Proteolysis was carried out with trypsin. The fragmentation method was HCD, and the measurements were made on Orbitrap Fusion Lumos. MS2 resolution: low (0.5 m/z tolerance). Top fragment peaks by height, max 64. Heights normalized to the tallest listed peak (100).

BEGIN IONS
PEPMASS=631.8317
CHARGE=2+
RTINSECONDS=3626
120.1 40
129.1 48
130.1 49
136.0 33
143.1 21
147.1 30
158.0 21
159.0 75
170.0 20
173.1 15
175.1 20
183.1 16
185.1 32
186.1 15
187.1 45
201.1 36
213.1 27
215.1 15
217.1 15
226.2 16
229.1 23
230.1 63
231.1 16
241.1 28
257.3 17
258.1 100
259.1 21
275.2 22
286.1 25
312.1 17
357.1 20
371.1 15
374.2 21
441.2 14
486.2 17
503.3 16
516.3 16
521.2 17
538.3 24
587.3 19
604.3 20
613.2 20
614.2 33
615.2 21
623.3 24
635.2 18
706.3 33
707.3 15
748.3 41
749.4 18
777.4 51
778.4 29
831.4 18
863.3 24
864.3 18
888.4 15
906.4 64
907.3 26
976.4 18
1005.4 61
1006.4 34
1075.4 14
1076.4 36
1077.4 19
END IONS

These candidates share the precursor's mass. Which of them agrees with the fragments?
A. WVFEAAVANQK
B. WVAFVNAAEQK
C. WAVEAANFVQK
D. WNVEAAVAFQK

Answer C: WAVEAANFVQK. Number of matched b and y ions: 4 for A, 6 for B, 14 for C and 4 for D.

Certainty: 99%
Annotation: {"imm(F)": 120.1, "y1-18": 129.1, "y1-17": 130.1, "y1": 147.1, "a2": 230.1, "b2": 258.1, "y2": 275.2, "b3": 357.1, "y3": 374.2, "b4": 486.2, "y4-18 or y9^2+": 503.3, "y4": 521.2, "y5": 635.2, "y6": 706.3, "y6 isotope": 707.3, "y7": 777.4, "y7 isotope": 778.4, "y8-18": 888.4, "y8": 906.4, "y8 isotope": 907.3, "y9": 1005.4, "y9 isotope": 1006.4, "y10": 1076.4, "y10 isotope": 1077.4}